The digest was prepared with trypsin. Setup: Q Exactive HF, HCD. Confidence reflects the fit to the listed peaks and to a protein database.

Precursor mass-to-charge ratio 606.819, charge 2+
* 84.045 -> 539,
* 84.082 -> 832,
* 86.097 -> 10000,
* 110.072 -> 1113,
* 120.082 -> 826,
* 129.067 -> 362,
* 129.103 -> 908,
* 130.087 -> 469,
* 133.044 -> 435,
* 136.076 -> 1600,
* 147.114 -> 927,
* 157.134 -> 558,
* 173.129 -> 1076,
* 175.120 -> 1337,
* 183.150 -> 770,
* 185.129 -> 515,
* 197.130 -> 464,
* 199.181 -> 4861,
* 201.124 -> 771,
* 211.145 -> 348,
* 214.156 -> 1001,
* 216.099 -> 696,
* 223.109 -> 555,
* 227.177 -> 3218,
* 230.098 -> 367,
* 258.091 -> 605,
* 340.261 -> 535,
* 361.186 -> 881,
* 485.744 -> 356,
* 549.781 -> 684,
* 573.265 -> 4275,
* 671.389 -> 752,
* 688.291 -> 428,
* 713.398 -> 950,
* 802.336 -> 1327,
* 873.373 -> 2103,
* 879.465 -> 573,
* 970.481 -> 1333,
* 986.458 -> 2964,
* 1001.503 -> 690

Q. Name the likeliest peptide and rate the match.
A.
1. IILANDPDADR - near certain

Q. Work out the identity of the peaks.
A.
- immonium L/I, 86.097
- int LA-CO, 157.134
- y1, 175.120
- int LA, 185.129
- a2, 199.181
- b2, 227.177
- b3, 340.261
- y3, 361.186
- y5, 573.265
- y6, 688.291
- y7, 802.336
- y8, 873.373
- y9, 986.458

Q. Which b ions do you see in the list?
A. b2 and b3.

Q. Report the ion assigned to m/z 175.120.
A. Ion y1 is the peak at m/z 175.120: the last residue (R), charge 1+.

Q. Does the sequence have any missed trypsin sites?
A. Missed sites: 0.